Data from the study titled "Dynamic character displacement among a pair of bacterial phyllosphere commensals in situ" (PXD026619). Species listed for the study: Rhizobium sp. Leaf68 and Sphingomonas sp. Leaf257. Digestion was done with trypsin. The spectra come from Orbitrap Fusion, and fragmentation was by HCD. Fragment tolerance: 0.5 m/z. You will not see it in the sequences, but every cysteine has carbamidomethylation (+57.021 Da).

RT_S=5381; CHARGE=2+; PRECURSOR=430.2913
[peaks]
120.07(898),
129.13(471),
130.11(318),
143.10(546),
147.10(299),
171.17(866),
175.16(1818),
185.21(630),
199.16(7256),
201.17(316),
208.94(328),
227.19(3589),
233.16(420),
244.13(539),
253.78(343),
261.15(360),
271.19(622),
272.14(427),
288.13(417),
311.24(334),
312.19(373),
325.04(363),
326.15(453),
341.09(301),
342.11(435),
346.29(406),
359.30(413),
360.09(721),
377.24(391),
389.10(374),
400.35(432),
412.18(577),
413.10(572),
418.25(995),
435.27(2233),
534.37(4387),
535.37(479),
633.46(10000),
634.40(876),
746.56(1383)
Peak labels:
ion	m/z
y1	175.16
y2	288.13
y3	435.27
y4	534.37
y5	633.46
y6	746.56
b2	227.19
b3	326.15
y2-NH3	271.19
y3-NH3	418.25
a2	199.16
immonium F	120.07
y4 iso1	535.37
y5 iso1	634.40
Putative peptide: LLVVFLR (0.50) or LIVVFIR (0.50)
Observed mass: 858.568 Da